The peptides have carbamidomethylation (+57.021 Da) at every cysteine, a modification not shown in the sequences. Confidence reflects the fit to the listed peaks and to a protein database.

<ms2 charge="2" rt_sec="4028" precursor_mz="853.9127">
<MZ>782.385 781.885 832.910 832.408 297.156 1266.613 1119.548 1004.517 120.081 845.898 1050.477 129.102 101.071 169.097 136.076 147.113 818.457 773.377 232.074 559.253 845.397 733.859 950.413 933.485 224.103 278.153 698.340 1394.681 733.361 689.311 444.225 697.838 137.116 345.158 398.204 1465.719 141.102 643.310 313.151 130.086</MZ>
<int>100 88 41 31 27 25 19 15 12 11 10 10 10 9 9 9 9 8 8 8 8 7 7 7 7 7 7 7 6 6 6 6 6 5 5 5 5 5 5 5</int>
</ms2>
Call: (carb)-TPAQFDADELRAAMK (firm, 99%)
Chemical formula: C72H115N21O25S
Precursor mass error: +0.9 ppm
Explained intensity: 77%
Observed mass: 1705.811 Da
Order taken from the database: E9-A13
What each peak is:
- 101.071: Q immonium
- 120.081: F immonium
- 129.102: y1-H2O
- 130.086: y1-NH3
- 141.102: internal PA-CO
- 147.113: y1
- 169.097: internal PA
- 224.103: b2-H2O
- 278.153: y2
- 297.156: internal PAQ
- 313.151: b3
- 444.225: internal PAQF
- 559.253: internal PAQFD
- 697.838: y12++
- 698.340: y12++ iso1
- 733.361: y13++
- 733.859: y13++ iso1
- 773.377: y14-NH3++
- 781.885: y14++
- 782.385: y14++ iso1
- 818.457: y7
- 845.397: precursor-NH3++
- 845.898: precursor-NH3++ iso1
- 933.485: y8
- 1004.517: y9
- 1119.548: y10
- 1266.613: y11
- 1394.681: y12
- 1465.719: y13

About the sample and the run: The biological source of the sample is Homo sapiens. The sample: extract: whole proteome; method: triplex SILAC (light/medium/heavy), basic reversed-phase fractionation, Q Exactive; silac mix: light DMSO, medium lenalidomide 1 uM, heavy lenalidomide 10 uM; fraction: 01. Enzyme used for proteolysis: trypsin. These are HCD spectra.